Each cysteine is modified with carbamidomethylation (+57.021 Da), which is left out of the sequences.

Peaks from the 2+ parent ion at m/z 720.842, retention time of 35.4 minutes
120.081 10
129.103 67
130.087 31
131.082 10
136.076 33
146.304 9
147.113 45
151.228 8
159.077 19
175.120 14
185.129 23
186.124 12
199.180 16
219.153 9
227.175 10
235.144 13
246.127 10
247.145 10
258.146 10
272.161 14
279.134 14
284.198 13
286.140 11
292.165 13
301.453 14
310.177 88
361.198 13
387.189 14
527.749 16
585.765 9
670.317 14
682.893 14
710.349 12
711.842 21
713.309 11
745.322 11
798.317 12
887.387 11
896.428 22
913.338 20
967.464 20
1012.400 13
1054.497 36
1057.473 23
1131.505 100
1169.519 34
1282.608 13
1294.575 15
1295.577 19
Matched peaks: 147.113 = y1 | 310.177 = y2 | 710.349 = y5 | 896.428 = y6 | 967.464 = y7 | 1054.497 = y8 | 527.749 = y8++ | 1169.519 = y9 | 1282.608 = y10 | 670.317 = y11++ | 159.077 = b2 | 272.161 = b3 | 387.189 = b4 | 1131.505 = b10 | 1294.575 = b11 | 129.103 = y1-H2O | 130.087 = y1-NH3 | 292.165 = y2-H2O | 131.082 = a2 | 711.842 = prec-H2O++ | 286.140 = int. GLD | 136.076 = immonium Y | 1295.577 = b11 isotope
Peptide: TGLDSAWREDYK
Confidence in the match: 0.99
Molecular formula: C63H93N17O22 | Bonds covered: 9 of 11 | Protein: Aminopeptidase NAALADL1 (naaladl1, A2BGQ8) | Residues: 96-107

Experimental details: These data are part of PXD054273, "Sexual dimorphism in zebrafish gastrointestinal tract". The sample was taken from Danio rerio. Sample details: material: gastrointestinal tract. Digest: trypsin. The measurements used Q Exactive HF as the mass spectrometer and HCD for fragmentation.